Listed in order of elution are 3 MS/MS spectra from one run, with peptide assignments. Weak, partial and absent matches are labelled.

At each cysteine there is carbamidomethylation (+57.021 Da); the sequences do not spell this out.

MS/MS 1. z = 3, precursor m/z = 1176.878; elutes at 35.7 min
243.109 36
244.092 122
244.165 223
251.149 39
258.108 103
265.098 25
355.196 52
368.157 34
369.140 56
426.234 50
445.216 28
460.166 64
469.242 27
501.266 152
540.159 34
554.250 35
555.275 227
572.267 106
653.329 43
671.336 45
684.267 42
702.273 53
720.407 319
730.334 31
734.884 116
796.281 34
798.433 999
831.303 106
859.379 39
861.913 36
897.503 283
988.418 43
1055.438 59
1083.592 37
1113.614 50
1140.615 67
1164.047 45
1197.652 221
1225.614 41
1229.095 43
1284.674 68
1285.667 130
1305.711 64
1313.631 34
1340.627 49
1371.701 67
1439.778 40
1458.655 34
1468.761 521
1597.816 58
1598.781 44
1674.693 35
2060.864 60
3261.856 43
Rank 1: SENENQEQIEESKEQQEPSSGGSVVPTVQEPK selected as M+1 (65%) or SENENQEQIEESKEQ[Deamidated]QEPSSGGSVVPTVQEPK (15%) or SENENQEQIEESKEQQ[Deamidated]EPSSGGSVVPTVQEPK (10%)
Explained peaks, assuming the first: 244.17 is y2+, 501.27 is y4+, 798.43 is y7+, 897.50 is y8+, 1083.59 is y10+, 1140.62 is y11+, 1197.65 is y12+, 1284.67 is y13+, 1371.70 is y14+, 1468.76 is y15+, 734.88 is y15++, 1597.82 is y16+, 460.17 is b4+, 702.27 is b6+, 831.30 is b7+, 1674.69 is b14+, 355.20 is y3-H2O+, 1340.63 is y25-NH3++, 684.27 is b6-H2O+, 1055.44 is b9-NH3+, 243.11 is internal NQ, 244.09 is internal EN, 258.11 is internal QE, 426.23 is internal PTVQ, 555.28 is internal PTVQE, 1285.67 is y13+ iso1

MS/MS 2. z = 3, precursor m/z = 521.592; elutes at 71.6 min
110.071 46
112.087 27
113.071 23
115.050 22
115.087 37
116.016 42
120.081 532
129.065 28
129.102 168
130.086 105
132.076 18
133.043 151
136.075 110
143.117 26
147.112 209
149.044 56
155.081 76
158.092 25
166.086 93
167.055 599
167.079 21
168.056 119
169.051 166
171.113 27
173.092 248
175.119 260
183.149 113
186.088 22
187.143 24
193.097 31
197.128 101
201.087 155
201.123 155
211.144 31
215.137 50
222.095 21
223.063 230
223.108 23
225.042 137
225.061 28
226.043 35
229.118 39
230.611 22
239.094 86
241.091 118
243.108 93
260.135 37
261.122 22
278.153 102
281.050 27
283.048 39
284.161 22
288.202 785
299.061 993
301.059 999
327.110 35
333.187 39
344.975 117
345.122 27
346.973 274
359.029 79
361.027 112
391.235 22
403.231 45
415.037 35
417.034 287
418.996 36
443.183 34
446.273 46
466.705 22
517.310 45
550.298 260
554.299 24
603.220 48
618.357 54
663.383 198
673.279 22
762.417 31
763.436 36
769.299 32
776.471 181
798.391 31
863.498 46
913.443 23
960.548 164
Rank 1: AEGGQCPSLLFDLR (99%)
Modified residues: only the fixed ones
Calculated monoisotopic mass: 1561.7559 Da
Bonds covered: 10 of 13
Explained peaks: 175.12 is y1+, 288.20 is y2+, 403.23 is y3+, 550.30 is y4+, 663.38 is y5+, 776.47 is y6+, 863.50 is y7+, 960.55 is y8+, 201.09 is b2+, 443.18 is b5+, 603.22 is b6+, 158.09 is y1-NH3+, 769.30 is b8-H2O+, 173.09 is a2+, 243.11 is internal GGQ, 327.11 is internal CPS-H2O, 345.12 is internal CPS, 112.09 is R-NH3 immonium, 120.08 is F immonium, 133.04 is C(cam) immonium

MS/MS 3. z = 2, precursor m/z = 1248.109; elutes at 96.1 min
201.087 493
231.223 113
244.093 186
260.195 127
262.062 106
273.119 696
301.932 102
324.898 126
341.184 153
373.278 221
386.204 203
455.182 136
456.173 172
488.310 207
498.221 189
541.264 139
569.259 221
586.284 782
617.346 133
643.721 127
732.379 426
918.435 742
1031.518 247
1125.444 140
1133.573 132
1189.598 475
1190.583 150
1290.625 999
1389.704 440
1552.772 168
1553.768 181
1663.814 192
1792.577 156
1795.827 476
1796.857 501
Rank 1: AEISNAIDQYVTGTIGEDEDLIK selected as M+1 (85%)
Modified residues: none
Calculated monoisotopic mass: 2493.2122 Da
Bonds covered: 14 of 22
Explained peaks: 260.20 is y2+, 373.28 is y3+, 488.31 is y4+, 617.35 is y5+, 732.38 is y6+, 918.44 is y8+, 1031.52 is y9+, 1189.60 is y11+, 1290.63 is y12+, 1389.70 is y13+, 1552.77 is y14+, 1795.83 is y16+, 201.09 is b2+, 586.28 is b6+, 1663.81 is y15-NH3+, 498.22 is b5-NH3+, 569.26 is b6-NH3+, 244.09 is internal DQ, 273.12 is internal SNA, 386.20 is internal ISNA, 1553.77 is y14+ iso1

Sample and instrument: Origin (species): Homo sapiens. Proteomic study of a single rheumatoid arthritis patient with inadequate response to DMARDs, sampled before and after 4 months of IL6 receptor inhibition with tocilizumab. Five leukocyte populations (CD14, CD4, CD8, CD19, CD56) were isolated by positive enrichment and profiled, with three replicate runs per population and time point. The sample: clinical group: rheumatoid arthritis; material: CD56+ NK cells; treatment: tocilizumab; time: 4 months; method: LC-MS/MS Q Exactive. The digesting enzyme was trypsin. Fragmented using HCD.